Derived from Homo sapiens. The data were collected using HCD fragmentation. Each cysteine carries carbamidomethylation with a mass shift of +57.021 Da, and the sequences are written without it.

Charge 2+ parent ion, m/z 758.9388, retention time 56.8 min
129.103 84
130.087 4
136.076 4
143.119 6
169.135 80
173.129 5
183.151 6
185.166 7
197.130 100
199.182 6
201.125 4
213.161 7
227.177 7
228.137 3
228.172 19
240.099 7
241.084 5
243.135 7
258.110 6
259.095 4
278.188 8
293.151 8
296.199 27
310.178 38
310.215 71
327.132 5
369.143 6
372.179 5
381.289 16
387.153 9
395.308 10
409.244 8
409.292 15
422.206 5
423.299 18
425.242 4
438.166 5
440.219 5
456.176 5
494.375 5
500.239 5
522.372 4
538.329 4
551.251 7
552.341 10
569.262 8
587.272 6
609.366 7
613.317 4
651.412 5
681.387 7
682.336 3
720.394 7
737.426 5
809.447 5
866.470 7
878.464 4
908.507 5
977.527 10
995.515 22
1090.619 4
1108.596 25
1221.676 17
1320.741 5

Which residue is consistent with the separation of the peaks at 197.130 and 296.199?
The gap amounts to 99.069; the matching residue is valine (V) at residue mass 99.068.

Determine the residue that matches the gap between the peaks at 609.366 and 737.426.
Spacing 128.060 -> glutamine (Q), residue mass 128.059.

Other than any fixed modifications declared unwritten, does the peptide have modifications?
The answer is no.

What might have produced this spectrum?
VPVLLEEQSIVKY
Estimated probability: 99%

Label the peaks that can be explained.
m/z 136.076: imm. Y
m/z 169.135: a2
m/z 173.129: SI-CO internal
m/z 185.166: VL-CO internal
m/z 197.130: b2
m/z 199.182: LL-CO internal
m/z 201.125: SI internal
m/z 213.161: VL internal
m/z 227.177: LL internal
m/z 228.172: VK internal
m/z 240.099: EQ-H2O internal
m/z 241.084: EE-H2O internal
m/z 243.135: LE internal
m/z 258.110: EQ internal
m/z 259.095: EE internal
m/z 278.188: b3-H2O
m/z 293.151: y2-NH3
m/z 296.199: b3
m/z 310.178: y2
m/z 310.215: PVL internal
m/z 369.143: EEQ-H2O internal
m/z 372.179: LEE internal
m/z 387.153: EEQ internal
m/z 409.244: y3
m/z 423.299: PVLL internal
m/z 494.375: a5
m/z 500.239: LEEQ internal
m/z 522.372: b5
m/z 552.341: PVLLE internal
m/z 609.366: y5
m/z 651.412: b6
m/z 681.387: PVLLEE internal
m/z 720.394: y6-NH3
m/z 737.426: y6
m/z 866.470: y7
m/z 908.507: b8
m/z 977.527: b9-H2O
m/z 995.515: y8
m/z 1090.619: b10-H2O
m/z 1108.596: y9
m/z 1221.676: y10
m/z 1320.741: y11

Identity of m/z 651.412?
At m/z 651.412: b6, corresponding to the first 6 residues (VPVLLE), charge 1+.

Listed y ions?
y2, y3, y5, y6, y7, y8, y9, y10 and y11.

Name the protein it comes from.
CTP synthase 2 (CTPS2, Q9NRF8), residues 253 to 265.

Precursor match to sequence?
The calculated m/z comes out at 758.9347, for an error of +5.4 ppm.